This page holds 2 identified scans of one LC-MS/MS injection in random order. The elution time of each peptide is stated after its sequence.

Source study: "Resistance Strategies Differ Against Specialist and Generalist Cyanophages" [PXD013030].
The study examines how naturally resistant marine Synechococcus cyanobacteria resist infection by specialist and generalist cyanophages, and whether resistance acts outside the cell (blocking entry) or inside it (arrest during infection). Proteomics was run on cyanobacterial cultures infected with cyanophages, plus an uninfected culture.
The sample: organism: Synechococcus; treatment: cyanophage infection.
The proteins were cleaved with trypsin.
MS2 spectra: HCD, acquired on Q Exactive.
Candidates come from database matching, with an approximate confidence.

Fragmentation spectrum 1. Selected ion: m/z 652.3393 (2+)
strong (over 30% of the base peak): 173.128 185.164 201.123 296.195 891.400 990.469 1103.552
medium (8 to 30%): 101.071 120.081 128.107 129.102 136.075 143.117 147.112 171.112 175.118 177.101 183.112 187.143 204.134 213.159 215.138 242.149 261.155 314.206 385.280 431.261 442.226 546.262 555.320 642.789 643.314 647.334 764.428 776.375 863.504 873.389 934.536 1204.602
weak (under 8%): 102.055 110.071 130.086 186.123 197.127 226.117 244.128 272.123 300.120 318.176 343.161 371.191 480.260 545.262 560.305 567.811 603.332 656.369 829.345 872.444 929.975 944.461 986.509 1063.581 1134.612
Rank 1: VTLVS[+27.9949]ESEGLNK (0.90)
What each peak is:
- immonium E, 102.055
- y1-H2O, 129.102
- y1-NH3, 130.086
- int(GL-CO), 143.117
- y1, 147.112
- int(GL), 171.112
- a2, 173.128
- b2-H2O, 183.112
- int(LV-CO), 185.164
- int(TL-CO), 187.143
- int(TL-H2O), 197.127
- b2, 201.123
- int(LV), 213.159
- int(TL), 215.138
- y2-NH3, 244.128
- y2, 261.155
- b3-H2O, 296.195
- b3, 314.206
- y4, 431.261
- y5, 560.305
- y6, 647.334
- y7, 776.375
- y8-H2O, 873.389
- y8, 891.400
- y9, 990.469
- y10, 1103.552
- y11, 1204.602
Recorded at 120.6 min

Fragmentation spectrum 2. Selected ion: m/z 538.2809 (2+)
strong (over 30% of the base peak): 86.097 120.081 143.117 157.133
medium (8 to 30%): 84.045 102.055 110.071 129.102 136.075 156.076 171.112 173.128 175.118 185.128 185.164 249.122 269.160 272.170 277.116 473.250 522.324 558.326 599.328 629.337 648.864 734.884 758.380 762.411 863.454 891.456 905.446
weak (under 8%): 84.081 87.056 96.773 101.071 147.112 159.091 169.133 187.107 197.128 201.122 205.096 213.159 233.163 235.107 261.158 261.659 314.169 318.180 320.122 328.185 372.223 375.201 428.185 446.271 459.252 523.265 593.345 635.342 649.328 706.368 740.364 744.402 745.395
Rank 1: AVFEGVGFIH (0.99)
What each peak is:
- immonium E-H2O, 84.045
- immonium L/I, 86.097
- immonium E, 102.055
- immonium H, 110.071
- immonium F, 120.081
- a2, 143.117
- y1, 156.076
- b2, 171.112
- int(GF), 205.096
- int(FI-CO), 233.163
- int(FE-CO), 249.122
- int(FI), 261.158
- y2, 269.160
- int(FE), 277.116
- b3, 318.180
- y4, 473.250
- y6, 629.337
- y7-H2O, 740.364
- y7, 758.380
- y8, 905.446
Recorded at 174.5 min